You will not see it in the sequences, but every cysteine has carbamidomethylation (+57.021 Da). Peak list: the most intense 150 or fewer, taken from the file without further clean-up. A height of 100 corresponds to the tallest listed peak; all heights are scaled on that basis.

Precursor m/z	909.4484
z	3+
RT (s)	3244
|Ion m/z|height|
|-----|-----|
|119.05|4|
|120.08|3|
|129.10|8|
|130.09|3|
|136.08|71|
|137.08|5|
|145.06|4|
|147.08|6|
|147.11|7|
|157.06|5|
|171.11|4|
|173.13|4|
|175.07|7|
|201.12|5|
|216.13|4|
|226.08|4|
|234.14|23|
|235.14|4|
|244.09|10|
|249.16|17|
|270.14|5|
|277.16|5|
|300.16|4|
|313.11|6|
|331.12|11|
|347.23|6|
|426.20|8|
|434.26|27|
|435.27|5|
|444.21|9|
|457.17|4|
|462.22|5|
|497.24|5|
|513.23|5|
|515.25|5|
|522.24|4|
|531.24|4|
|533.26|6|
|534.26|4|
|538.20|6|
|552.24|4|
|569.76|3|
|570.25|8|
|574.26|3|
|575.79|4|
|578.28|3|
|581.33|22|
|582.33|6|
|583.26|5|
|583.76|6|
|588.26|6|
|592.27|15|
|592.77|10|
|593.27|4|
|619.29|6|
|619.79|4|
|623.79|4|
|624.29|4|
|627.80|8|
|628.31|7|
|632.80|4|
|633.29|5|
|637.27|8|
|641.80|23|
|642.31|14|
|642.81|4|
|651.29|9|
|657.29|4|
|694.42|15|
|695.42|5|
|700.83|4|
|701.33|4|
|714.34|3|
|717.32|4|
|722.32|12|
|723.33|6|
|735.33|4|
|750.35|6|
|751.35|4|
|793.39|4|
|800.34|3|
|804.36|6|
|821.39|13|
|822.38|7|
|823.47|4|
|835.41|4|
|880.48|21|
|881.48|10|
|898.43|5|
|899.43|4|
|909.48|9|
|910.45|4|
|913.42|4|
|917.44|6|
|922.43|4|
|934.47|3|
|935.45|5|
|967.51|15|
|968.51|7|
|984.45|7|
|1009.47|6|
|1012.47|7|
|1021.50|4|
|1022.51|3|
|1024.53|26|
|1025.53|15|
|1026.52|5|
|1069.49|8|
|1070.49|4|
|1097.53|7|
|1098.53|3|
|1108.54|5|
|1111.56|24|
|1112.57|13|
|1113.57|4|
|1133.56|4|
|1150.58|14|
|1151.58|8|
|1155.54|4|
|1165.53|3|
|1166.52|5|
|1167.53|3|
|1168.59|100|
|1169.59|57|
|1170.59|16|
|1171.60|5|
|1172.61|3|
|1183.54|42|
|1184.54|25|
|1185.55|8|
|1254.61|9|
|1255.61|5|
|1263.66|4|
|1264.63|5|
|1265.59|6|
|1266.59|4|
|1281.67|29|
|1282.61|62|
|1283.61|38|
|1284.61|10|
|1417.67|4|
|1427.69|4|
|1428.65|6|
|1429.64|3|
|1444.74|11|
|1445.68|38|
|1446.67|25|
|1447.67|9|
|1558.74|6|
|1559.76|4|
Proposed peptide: SSSSLAIDHNGNVYIGSGSGELFSISK
Match confidence: near certain, 99%
PTMs: none; Elemental formula: C117H184N32O43; Precursor mass error: +1.4 ppm; Explained intensity: 78%; Observed mass: 2725.323 Da; Order not fixed by the main ion series: S3-L5, I7-H9, G20-E21
Annotated peaks: 120.08 (Imm-F), 129.10 (y1-H2O), 130.09 (y1-NH3), 136.08 (Imm-Y), 137.08 (Imm-Y isotope), 145.06 (internal GS), 147.08 (a2), 147.11 (y1), 157.06 (b2-H2O), 171.11 (internal IG), 173.13 (internal SL-CO), 175.07 (b2), 201.12 (internal SL), 216.13 (y2-H2O), 234.14 (y2), 244.09 (b3-H2O), 249.16 (internal YI-CO), 277.16 (internal YI), 300.16 (internal AID), 331.12 (b4-H2O), 347.23 (y3), 434.26 (y4), 435.27 (y4 isotope), 444.21 (b5-H2O), 462.22 (b5), 515.25 (b6-H2O), 533.26 (b6), 534.26 (b6 isotope), 575.79 (y12-H2O^2), 581.33 (y5), 582.33 (y5 isotope), 583.26 (b12-H2O^2), 583.76 (b12-H2O^2 isotope), 592.27 (b12^2), 592.77 (b12^2 isotope), 593.27 (b12^2 2nd isotope), 632.80 (b13-H2O^2), 633.29 (b13-NH3^2), 641.80 (b13^2), 642.31 (b13^2 isotope), 642.81 (b13^2 2nd isotope), 694.42 (y6), 695.42 (y6 isotope), 714.34 (b14-H2O^2), 880.48 (y8), 881.48 (y8 isotope), 898.43 (b9), 899.43 (b9 isotope), 967.51 (y9), 968.51 (y9 isotope), 1012.47 (b10), 1024.53 (y10), 1025.53 (y10 isotope), 1069.49 (b11), 1070.49 (b11 isotope), 1111.56 (y11), 1112.57 (y11 isotope), 1113.57 (y11 2nd isotope), 1150.58 (y12-H2O), 1151.58 (y12-H2O isotope), 1155.54 (a12), 1165.53 (b12-H2O), 1166.52 (b12-NH3), 1167.53 (b12-NH3 isotope), 1168.59 (y12), 1169.59 (y12 isotope), 1170.59 (y12 2nd isotope), 1171.60 (y12 3rd isotope), 1183.54 (b12), 1184.54 (b12 isotope), 1185.55 (b12 2nd isotope), 1254.61 (a13), 1255.61 (a13 isotope), 1263.66 (y13-H2O), 1264.63 (y13-NH3), 1265.59 (b13-NH3), 1266.59 (b13-NH3 isotope), 1281.67 (y13), 1282.61 (b13), 1283.61 (b13 isotope), 1284.61 (b13 2nd isotope), 1417.67 (a14), 1428.65 (b14-NH3), 1444.74 (y14), 1445.68 (b14), 1446.67 (b14 isotope), 1447.67 (b14 2nd isotope), 1558.74 (b15)

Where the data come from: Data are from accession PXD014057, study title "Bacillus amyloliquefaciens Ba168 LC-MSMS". Species of origin: Bacillus amyloliquefaciens. Culture supernatant proteins precipitated with ammonium sulfate, FASP digestion with trypsin, C18 desalting; nanoLC-MS/MS on C18 (60 min gradient) with Q Exactive, positive mode, data-dependent top10 HCD. Experimental condition: strain: Ba168 (CGMCC 6462); material: culture supernatant proteins; medium: inorganic nitrogen medium (glucose, ammonium sulfate); time: 72 h; extract: ammonium sulfate precipitate, tryptic digest. Digestion: trypsin. Recorded on Q Exactive.